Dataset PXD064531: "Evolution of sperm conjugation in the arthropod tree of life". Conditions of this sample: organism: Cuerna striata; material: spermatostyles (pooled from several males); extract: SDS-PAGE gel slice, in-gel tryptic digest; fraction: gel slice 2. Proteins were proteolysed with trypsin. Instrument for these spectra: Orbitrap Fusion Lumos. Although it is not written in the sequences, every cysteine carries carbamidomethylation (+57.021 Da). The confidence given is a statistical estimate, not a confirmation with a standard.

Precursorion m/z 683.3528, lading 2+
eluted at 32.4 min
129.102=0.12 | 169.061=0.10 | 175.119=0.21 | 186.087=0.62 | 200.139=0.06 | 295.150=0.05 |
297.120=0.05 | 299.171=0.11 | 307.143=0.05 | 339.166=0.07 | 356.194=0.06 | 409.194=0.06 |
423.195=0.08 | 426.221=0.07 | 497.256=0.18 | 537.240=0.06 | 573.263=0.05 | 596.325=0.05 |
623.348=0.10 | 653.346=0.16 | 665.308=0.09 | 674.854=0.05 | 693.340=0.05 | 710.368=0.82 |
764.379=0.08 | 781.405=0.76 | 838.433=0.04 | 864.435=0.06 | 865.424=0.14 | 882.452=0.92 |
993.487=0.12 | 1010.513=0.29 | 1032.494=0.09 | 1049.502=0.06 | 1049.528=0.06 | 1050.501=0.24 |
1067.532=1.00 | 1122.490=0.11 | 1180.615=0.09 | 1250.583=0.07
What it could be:
1) ANIGQTAGGVANHR 0.99
PTMs: none
Chemical formula: C55H92N22O19
Monoisotopic mass: 1364.6909 Da
Error: +0.1 ppm
Bonds covered: 11 of 13
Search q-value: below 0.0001
Measured neutral mass: 1364.691 Da
Order not fixed by the main ion series: A1-N2, N12-H13
Ions assigned:
129.102=0.12 <unknown> | 169.061=0.10 <b2-NH3> | 175.119=0.21 <y1> | 186.087=0.62 <b2> | 200.139=0.06 <unknown> | 295.150=0.05 <y2-NH3> |
297.120=0.05 <unknown> | 299.171=0.11 <b3> | 307.143=0.05 <unknown> | 339.166=0.07 <b4-NH3> | 356.194=0.06 <b4> | 409.194=0.06 <y3-NH3> |
423.195=0.08 <unknown> | 426.221=0.07 <y3> | 497.256=0.18 <y4> | 537.240=0.06 <unknown> | 573.263=0.05 <unknown> | 596.325=0.05 <y5> |
623.348=0.10 <unknown> | 653.346=0.16 <y6> | 665.308=0.09 <unknown> | 674.854=0.05 <unknown> | 693.340=0.05 <y7-NH3> | 710.368=0.82 <y7> |
764.379=0.08 <y8-NH3> | 781.405=0.76 <y8> | 838.433=0.04 <unknown> | 864.435=0.06 <y9-H2O> | 865.424=0.14 <y9-NH3> | 882.452=0.92 <y9> |
993.487=0.12 <y10-NH3> | 1010.513=0.29 <y10> | 1032.494=0.09 <unknown> | 1049.502=0.06 <unknown> | 1049.528=0.06 <y11-H2O> | 1050.501=0.24 <y11-NH3> |
1067.532=1.00 <y11> | 1122.490=0.11 <unknown> | 1180.615=0.09 <y12> | 1250.583=0.07 <unknown>